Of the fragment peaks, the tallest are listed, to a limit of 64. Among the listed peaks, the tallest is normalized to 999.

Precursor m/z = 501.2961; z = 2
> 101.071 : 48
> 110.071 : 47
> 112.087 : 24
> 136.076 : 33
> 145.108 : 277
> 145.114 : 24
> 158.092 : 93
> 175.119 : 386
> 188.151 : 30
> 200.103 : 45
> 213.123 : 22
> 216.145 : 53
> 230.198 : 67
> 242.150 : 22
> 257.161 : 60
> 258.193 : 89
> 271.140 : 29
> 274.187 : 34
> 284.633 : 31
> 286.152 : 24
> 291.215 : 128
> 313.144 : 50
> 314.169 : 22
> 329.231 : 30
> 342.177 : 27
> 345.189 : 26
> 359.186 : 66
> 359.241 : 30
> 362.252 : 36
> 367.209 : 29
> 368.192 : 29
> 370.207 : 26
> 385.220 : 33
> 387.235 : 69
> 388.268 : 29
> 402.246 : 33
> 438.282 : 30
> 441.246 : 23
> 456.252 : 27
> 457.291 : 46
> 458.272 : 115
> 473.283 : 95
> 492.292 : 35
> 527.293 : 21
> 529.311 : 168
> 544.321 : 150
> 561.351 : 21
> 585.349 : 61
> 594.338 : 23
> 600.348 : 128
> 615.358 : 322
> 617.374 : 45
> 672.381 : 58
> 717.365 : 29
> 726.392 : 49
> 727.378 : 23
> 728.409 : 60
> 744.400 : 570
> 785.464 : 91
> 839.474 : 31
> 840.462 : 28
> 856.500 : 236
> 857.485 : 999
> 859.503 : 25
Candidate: (itraq4)-LEAAAQVR (99%)
Mods: an iTRAQ 4-plex tag on the N-terminus
Error: -1.1 ppm
Backbone bonds with an ion: 7 of 7
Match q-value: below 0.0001
Protein match: Puromycin-sensitive aminopeptidase (Npepps, Q11011)
Taxon: Mus musculus
Order not shown by the fragments: none
Peaks accounted for:
> 101.071 : 48 [immonium Q]
> 110.071 : 47 [?]
> 112.087 : 24 [immonium R-NH3]
> 136.076 : 33 [?]
> 145.108 : 277 [intact tag]
> 145.114 : 24 [?]
> 158.092 : 93 [y1-NH3]
> 175.119 : 386 [y1]
> 188.151 : 30 [?]
> 200.103 : 45 [AQ internal]
> 213.123 : 22 [?]
> 216.145 : 53 [?]
> 230.198 : 67 [a1]
> 242.150 : 22 [?]
> 257.161 : 60 [y2-NH3]
> 258.193 : 89 [b1]
> 271.140 : 29 [AAQ internal]
> 274.187 : 34 [y2]
> 284.633 : 31 [?]
> 286.152 : 24 [?]
> 291.215 : 128 [?]
> 313.144 : 50 [?]
> 314.169 : 22 [?]
> 329.231 : 30 [?]
> 342.177 : 27 [AAAQ internal]
> 345.189 : 26 [?]
> 359.186 : 66 [?]
> 359.241 : 30 [a2]
> 362.252 : 36 [?]
> 367.209 : 29 [?]
> 368.192 : 29 [?]
> 370.207 : 26 [AAQV internal]
> 385.220 : 33 [y3-NH3]
> 387.235 : 69 [b2]
> 388.268 : 29 [?]
> 402.246 : 33 [y3]
> 438.282 : 30 [?]
> 441.246 : 23 [?]
> 456.252 : 27 [y4-NH3]
> 457.291 : 46 [?]
> 458.272 : 115 [b3]
> 473.283 : 95 [y4]
> 492.292 : 35 [precursor-H2O 2+]
> 527.293 : 21 [y5-NH3]
> 529.311 : 168 [b4]
> 544.321 : 150 [y5]
> 561.351 : 21 [?]
> 585.349 : 61 [?]
> 594.338 : 23 [?]
> 600.348 : 128 [b5]
> 615.358 : 322 [y6]
> 617.374 : 45 [?]
> 672.381 : 58 [?]
> 717.365 : 29 [?]
> 726.392 : 49 [y7-H2O]
> 727.378 : 23 [y7-NH3]
> 728.409 : 60 [b6]
> 744.400 : 570 [y7]
> 785.464 : 91 [?]
> 839.474 : 31 [?]
> 840.462 : 28 [?]
> 856.500 : 236 [?]
> 857.485 : 999 [?]
> 859.503 : 25 [?]

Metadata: Biological source: Mus musculus. Enzyme: trypsin. Which instrument? Q Exactive.